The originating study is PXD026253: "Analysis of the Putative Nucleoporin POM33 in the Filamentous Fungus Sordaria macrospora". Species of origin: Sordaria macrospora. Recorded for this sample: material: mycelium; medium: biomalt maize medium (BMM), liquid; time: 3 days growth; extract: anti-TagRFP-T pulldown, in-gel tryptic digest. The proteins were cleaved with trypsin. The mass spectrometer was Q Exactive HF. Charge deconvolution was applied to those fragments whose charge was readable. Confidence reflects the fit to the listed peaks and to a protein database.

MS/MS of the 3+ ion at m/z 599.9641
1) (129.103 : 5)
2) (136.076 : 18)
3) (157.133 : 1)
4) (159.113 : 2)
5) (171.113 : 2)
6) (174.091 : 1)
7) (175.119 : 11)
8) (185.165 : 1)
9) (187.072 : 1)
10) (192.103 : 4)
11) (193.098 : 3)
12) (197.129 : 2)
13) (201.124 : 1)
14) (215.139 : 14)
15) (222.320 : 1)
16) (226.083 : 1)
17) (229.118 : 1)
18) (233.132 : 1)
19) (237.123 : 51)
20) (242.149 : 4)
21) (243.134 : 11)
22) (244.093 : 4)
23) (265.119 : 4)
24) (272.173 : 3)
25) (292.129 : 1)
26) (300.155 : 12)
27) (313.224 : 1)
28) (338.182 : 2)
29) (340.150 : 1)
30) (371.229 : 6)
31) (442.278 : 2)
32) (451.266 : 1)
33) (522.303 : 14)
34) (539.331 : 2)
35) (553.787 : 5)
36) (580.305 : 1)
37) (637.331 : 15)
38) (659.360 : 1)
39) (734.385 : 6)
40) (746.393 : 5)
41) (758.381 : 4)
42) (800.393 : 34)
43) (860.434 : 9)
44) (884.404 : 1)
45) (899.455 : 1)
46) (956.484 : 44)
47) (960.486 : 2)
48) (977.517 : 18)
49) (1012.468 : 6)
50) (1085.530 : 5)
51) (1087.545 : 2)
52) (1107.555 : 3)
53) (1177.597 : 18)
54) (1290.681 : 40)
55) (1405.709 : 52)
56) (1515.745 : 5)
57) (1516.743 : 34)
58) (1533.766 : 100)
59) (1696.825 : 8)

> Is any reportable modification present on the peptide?
No, none to report.

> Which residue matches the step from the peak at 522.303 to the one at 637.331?
The match is aspartate (D): gap 115.028, residue mass 115.027.

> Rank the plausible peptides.
1. TYQDLAESRPDSFIR: 99%

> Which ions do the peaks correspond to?
imm. Y (136.076); y1 (175.119); internal-DL-CO (201.124); internal-DL (229.118); a2 (237.123); internal-QD (244.093); b2 (265.119); internal-YQ (292.129); internal-DLA (300.155); y4 (522.303); y9++ (553.787); y5 (637.331); y6 (734.385); y13-H2O++ (758.381); y8-NH3 (960.486); y8 (977.517); y10 (1177.597); y11 (1290.681); y12 (1405.709); y13-H2O (1515.745); y13-NH3 (1516.743); y13 (1533.766); y14 (1696.825)

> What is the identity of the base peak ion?
Identity of m/z 1533.766: y13 - the last 13 residues (QDLAESRPDSFIR), charge 1+.

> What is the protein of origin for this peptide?
Aminotransferase class V domain-containing protein (SMACR_07302, A0A8S8ZNT8), residues 60 to 74.

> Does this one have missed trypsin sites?
Zero.

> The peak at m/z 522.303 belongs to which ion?
You are looking at y4 at m/z 522.303, which corresponds to the last 4 residues (SFIR), charge 1+.